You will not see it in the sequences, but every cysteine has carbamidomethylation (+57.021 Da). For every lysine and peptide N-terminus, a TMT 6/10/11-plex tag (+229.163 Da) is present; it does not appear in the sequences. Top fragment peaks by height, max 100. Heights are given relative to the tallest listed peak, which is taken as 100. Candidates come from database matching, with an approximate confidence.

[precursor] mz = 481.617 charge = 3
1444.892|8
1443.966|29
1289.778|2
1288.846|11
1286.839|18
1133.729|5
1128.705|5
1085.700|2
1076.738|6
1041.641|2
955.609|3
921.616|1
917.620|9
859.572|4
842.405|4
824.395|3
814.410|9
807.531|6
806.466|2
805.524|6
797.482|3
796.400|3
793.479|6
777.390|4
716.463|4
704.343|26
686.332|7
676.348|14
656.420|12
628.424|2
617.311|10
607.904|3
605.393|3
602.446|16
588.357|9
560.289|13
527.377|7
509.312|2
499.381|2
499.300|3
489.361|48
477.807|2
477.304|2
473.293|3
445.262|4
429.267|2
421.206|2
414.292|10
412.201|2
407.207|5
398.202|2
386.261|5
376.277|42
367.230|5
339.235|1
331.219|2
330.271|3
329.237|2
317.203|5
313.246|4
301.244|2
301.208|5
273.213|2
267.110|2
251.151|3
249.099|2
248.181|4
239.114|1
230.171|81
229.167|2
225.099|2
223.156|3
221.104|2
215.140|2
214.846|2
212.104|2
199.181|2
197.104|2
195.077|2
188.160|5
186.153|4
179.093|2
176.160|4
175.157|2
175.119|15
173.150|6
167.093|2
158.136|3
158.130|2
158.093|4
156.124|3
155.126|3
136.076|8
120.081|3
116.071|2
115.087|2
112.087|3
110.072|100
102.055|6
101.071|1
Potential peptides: {"SQDGSHLLK": "very strong, 99%"}
Elemental formula: C57[13C]8H109N15[15N]2O19; Observed mass: 1441.829 Da
Matched peaks:
376.277	y1 +K
489.361	y2 +L
602.446	y3 +L
317.203	b1 +S
445.262	b2 +Q
560.289	b3 +D
617.311	b4 +G
704.343	b5 +S
421.206	b6++ +H
686.332	b5-H2O
412.201	b6-H2O++
676.348	a5
101.071	Imm-Q
110.072	Imm-H
230.171	whole tag

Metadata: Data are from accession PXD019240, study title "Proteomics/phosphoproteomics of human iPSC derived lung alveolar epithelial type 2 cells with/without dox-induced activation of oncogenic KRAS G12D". The sample analysed here came from Homo sapiens. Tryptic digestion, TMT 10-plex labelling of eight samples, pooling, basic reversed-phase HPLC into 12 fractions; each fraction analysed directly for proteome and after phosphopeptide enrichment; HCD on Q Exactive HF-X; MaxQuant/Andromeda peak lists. Sample conditions: strain: iPSC line with NKX2-1 GFP and SFTPC tdTomato reporters; material: iPSC-derived alveolar epithelial type 2 cells; genotype: doxycycline-inducible KRAS G12D in AAVS1; extract: whole proteome; tmt mix: doxycycline vs vehicle. The peptides result from digestion with trypsin. What were the spectra measured on? Q Exactive HF-X. Note that fragments of known charge are reported as if singly charged.